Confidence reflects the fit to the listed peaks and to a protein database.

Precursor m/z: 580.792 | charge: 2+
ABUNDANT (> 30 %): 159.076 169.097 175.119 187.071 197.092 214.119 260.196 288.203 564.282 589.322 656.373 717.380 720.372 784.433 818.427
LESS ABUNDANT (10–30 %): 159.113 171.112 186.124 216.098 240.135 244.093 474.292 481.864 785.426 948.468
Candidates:
1) VNETQDDVLK [99%]
Mods: none
Chemical formula: C48H81N13O20
Calculated monoisotopic mass: 1159.5721 Da
Explained intensity: 34%
Protein match: Flotillin family protein (PA3729, Q9HXR3)
Protein positions: 103-112
Precursor neutral mass: 1159.569 Da
Residues the ladder does not order: V1-N2, D7-V8, L9-K10
Peak assignments: {"a2": 186.124, "b2-NH3": 197.092, "b2": 214.119, "y2": 260.196, "y4": 474.292, "y5": 589.322, "y6": 717.380, "y7": 818.427}

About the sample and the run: Organism: Pseudomonas aeruginosa PAO1. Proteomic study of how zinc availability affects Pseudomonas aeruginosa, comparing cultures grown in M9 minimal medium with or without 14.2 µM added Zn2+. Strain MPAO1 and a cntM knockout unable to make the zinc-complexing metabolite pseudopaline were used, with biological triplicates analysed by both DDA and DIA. Cell pellets lysed in HEPES/SDS, benzonase, DTT/iodoacetamide, magnetic bead (SP3-like) clean-up, trypsin digestion; C18 nanoLC 240-min gradient on Q Exactive, DDA top10 and DIA 24 m/z windows. The sample: material: cells; medium: M9 minimal medium; time: 16 h (mid-log phase). The digesting enzyme was trypsin. The instrument used was Q Exactive.